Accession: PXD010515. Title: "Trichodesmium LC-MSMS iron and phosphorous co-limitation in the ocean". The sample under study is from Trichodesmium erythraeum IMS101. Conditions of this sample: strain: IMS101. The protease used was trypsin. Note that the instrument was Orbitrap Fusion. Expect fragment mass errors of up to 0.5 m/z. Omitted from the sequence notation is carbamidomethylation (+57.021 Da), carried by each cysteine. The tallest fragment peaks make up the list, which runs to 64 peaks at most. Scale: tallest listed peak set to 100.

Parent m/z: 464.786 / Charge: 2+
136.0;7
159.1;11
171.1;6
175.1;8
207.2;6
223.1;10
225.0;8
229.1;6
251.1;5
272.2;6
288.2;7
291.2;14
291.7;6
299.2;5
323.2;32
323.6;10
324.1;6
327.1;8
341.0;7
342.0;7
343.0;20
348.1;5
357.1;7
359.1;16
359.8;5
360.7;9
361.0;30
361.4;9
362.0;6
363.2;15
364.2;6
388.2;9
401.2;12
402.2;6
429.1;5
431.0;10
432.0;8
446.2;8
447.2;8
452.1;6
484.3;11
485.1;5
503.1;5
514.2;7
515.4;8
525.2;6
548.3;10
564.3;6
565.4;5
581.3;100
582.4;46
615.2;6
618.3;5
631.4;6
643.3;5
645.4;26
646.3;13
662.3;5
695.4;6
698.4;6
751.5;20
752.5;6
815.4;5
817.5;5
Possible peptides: {"LGIPM[Oxidation]ILR": "highly likely"}
Modified residues: oxidation on M5
Elemental formula: C42H77N11O10S
Calculated mass: 927.5576 Da
Share of listed intensity explained: 19%
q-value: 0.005
Organism: Trichodesmium erythraeum
Residues the ladder does not order: none
Peak assignments:
136.0;7 (unassigned)
159.1;11 (unassigned)
171.1;6 (b2)
175.1;8 (y1)
207.2;6 (unassigned)
223.1;10 (unassigned)
225.0;8 (unassigned)
229.1;6 (unassigned)
251.1;5 (unassigned)
272.2;6 (unassigned)
288.2;7 (y2)
291.2;14 (unassigned)
291.7;6 (unassigned)
299.2;5 (unassigned)
323.2;32 (y5(2+))
323.6;10 (unassigned)
324.1;6 (unassigned)
327.1;8 (unassigned)
341.0;7 (unassigned)
342.0;7 (unassigned)
343.0;20 (unassigned)
348.1;5 (unassigned)
357.1;7 (unassigned)
359.1;16 (unassigned)
359.8;5 (unassigned)
360.7;9 (unassigned)
361.0;30 (unassigned)
361.4;9 (unassigned)
362.0;6 (unassigned)
363.2;15 (b4-H2O)
364.2;6 (unassigned)
388.2;9 (unassigned)
401.2;12 (y3)
402.2;6 (unassigned)
429.1;5 (unassigned)
431.0;10 (unassigned)
432.0;8 (unassigned)
446.2;8 (unassigned)
447.2;8 (unassigned)
452.1;6 (unassigned)
484.3;11 (unassigned)
485.1;5 (unassigned)
503.1;5 (unassigned)
514.2;7 (unassigned)
515.4;8 (unassigned)
525.2;6 (unassigned)
548.3;10 (y4)
564.3;6 (unassigned)
565.4;5 (unassigned)
581.3;100 (unassigned)
582.4;46 (unassigned)
615.2;6 (unassigned)
618.3;5 (unassigned)
631.4;6 (unassigned)
643.3;5 (unassigned)
645.4;26 (y5)
646.3;13 (y5+i)
662.3;5 (unassigned)
695.4;6 (unassigned)
698.4;6 (unassigned)
751.5;20 (unassigned)
752.5;6 (unassigned)
815.4;5 (y7)
817.5;5 (unassigned)